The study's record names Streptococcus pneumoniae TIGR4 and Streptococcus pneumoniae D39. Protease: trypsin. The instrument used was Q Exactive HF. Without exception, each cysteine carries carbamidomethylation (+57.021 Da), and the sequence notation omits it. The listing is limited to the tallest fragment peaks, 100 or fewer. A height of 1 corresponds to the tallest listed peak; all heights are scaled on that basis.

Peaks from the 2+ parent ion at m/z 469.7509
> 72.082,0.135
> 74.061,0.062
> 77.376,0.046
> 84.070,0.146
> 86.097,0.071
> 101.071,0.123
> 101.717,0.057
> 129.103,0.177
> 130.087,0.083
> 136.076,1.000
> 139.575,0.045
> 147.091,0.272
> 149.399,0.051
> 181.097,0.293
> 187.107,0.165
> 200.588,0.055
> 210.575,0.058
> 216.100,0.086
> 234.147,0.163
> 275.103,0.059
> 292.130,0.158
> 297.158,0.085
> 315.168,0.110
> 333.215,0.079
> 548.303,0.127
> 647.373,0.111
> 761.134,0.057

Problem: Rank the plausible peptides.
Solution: YQVSQVSK
Conf.: very strong

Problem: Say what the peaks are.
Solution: 234.15 y2 +SK | 333.22 y3 +V | 548.30 y5 +SQ | 647.37 y6 +V | 292.13 b2 +YQ | 129.10 y1-H2O | 130.09 y1-NH3 | 275.10 b2-NH3 | 187.11 int VS | 216.10 int SQ | 297.16 int QVS-H2O | 315.17 int QVS | 72.08 Imm-V | 101.07 Imm-Q | 136.08 Imm-Y

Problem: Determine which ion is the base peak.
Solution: The ion observed at m/z 136.076 is Imm-Y. It represents the immonium ion of tyrosine.